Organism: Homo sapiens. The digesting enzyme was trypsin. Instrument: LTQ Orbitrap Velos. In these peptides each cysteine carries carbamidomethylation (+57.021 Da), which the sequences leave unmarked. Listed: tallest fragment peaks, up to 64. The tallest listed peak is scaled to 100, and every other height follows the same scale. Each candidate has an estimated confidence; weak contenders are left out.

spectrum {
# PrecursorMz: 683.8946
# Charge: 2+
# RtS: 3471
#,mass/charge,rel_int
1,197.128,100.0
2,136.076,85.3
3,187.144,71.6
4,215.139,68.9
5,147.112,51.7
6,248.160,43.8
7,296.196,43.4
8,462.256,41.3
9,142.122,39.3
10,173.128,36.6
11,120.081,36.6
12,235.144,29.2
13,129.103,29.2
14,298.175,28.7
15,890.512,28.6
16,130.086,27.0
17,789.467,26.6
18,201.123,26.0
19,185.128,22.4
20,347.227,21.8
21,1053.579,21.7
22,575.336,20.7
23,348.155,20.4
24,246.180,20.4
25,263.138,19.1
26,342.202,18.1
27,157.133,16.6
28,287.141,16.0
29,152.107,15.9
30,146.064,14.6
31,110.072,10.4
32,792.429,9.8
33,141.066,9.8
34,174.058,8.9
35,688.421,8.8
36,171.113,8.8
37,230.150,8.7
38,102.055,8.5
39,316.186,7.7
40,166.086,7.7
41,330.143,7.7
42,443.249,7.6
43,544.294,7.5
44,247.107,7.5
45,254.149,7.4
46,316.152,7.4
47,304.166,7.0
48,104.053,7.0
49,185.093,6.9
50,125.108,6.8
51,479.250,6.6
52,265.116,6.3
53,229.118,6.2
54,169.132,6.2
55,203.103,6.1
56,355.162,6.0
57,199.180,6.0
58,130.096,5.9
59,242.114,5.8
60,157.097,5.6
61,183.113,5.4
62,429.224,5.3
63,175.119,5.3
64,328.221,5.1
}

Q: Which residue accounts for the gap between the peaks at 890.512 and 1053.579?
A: The spacing comes out at 163.067. That corresponds to tyrosine (Y), residue mass 163.063.

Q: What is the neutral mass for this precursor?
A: First m/z − 1.00728, then × 2: 1365.775 Da.

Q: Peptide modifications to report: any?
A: Negative.

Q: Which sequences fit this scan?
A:
#1 LTVYTTLIDVTK | 99%

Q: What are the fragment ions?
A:
| m/z | ion |
|---|---|
| 129.103 | y1-H2O |
| 130.086 | y1-NH3 |
| 136.076 | immonium Y |
| 147.112 | y1 |
| 173.128 | TV-CO internal |
| 183.113 | TV-H2O internal |
| 185.093 | TT-H2O internal |
| 187.144 | a2 |
| 197.128 | b2-H2O |
| 201.123 | TV internal |
| 203.103 | TT internal |
| 215.139 | b2 |
| 229.118 | ID internal |
| 230.150 | y2-H2O |
| 235.144 | VY-CO internal |
| 247.107 | YT-H2O internal |
| 248.160 | y2 |
| 263.138 | VY internal |
| 265.116 | YT internal |
| 296.196 | b3-H2O |
| 298.175 | TTL-H2O internal |
| 316.186 | TTL internal |
| 328.221 | TLI internal |
| 342.202 | LID internal |
| 347.227 | y3 |
| 443.249 | TLID internal |
| 462.256 | y4 |
| 479.250 | YTTL internal |
| 575.336 | y5 |
| 688.421 | y6 |
| 789.467 | y7 |
| 890.512 | y8 |
| 1053.579 | y9 |

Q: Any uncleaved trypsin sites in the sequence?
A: Missed cleavages: none.

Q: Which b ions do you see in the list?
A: b2.

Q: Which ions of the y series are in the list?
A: y1, y2, y3, y4, y5, y6, y7, y8 and y9.